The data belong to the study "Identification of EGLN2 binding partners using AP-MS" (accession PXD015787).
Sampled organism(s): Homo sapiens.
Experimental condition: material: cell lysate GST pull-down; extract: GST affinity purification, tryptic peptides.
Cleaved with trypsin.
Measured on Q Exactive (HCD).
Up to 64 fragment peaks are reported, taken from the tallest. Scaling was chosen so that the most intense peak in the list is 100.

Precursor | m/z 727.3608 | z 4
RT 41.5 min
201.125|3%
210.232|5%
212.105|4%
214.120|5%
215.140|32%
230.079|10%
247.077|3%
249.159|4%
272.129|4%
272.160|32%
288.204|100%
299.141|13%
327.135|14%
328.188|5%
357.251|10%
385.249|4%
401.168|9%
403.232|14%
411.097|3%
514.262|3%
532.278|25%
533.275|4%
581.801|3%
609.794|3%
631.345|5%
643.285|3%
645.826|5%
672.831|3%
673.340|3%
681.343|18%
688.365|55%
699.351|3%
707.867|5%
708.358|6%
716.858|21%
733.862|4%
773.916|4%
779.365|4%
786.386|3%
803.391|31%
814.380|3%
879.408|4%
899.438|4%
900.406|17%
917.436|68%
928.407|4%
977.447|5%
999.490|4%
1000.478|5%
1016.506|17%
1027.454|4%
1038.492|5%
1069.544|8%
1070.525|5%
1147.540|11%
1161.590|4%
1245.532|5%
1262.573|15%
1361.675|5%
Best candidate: TLGLYGK(+57.02)DQQEAALVDMVNDGVEDLR
Estimated confidence: possible, 45%
Runners-up: TLGLYGKD(+57.02)QQEAALVDMVNDGVEDLR, unlikely, 25%
Measured neutral mass: 2905.414 Da
Fragment ions (best match):
201.125|3% [unknown]
210.232|5% [unknown]
212.105|4% [unknown]
214.120|5% [internal-VN]
215.140|32% [b2]
230.079|10% [internal-ND]
247.077|3% [internal-DM]
249.159|4% [unknown]
272.129|4% [unknown]
272.160|32% [b3]
288.204|100% [y2]
299.141|13% [unknown]
327.135|14% [unknown]
328.188|5% [internal-LVD]
357.251|10% [a4]
385.249|4% [b4]
401.168|9% [internal-DGVE]
403.232|14% [y3]
411.097|3% [unknown]
514.262|3% [y4-H2O]
532.278|25% [y4]
533.275|4% [unknown]
581.801|3% [unknown]
609.794|3% [unknown]
631.345|5% [y5]
643.285|3% [unknown]
645.826|5% [b11(2+)]
672.831|3% [b12-NH3(2+)]
673.340|3% [unknown]
681.343|18% [b12(2+)]
688.365|55% [y6]
699.351|3% [unknown]
707.867|5% [unknown]
708.358|6% [unknown]
716.858|21% [b13(2+)]
733.862|4% [unknown]
773.916|4% [unknown]
779.365|4% [unknown]
786.386|3% [unknown]
803.391|31% [y7]
814.380|3% [unknown]
879.408|4% [unknown]
899.438|4% [unknown]
900.406|17% [y8-NH3]
917.436|68% [y8]
928.407|4% [unknown]
977.447|5% [unknown]
999.490|4% [y9-NH3]
1000.478|5% [unknown]
1016.506|17% [y9]
1027.454|4% [unknown]
1038.492|5% [unknown]
1069.544|8% [unknown]
1070.525|5% [unknown]
1147.540|11% [y10]
1161.590|4% [b10]
1245.532|5% [y11-NH3]
1262.573|15% [y11]
1361.675|5% [b12]